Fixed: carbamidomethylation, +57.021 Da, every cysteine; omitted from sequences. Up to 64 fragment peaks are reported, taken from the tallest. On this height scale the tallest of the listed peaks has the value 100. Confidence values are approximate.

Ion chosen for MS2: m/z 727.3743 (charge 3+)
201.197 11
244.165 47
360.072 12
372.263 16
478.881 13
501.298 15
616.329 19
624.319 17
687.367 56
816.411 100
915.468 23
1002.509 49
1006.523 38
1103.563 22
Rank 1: KLSVYNATEATSVEADEKPK
Est. probability: 99%
Modifications: none; Error: +0.1 ppm; Share of listed intensity explained: 92%; Bond coverage: 10 of 19; Organism: Caenorhabditis elegans
Marked peaks: 244.165 [y2], 372.263 [y3], 501.298 [y4], 616.329 [y5], 624.319 [b12-H2O^2], 687.367 [y6], 816.411 [y7], 915.468 [y8], 1002.509 [y9], 1006.523 [b9], 1103.563 [y10]

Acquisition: Species: Caenorhabditis elegans. Young adult worms sonicated in PTS buffer; biotinylated proteins enriched on streptavidin agarose; reduced, alkylated, trypsin digested, detergent removed, C18 desalted. Digested with trypsin. Fragmentation was carried out by HCD, with Q Exactive HF as the instrument.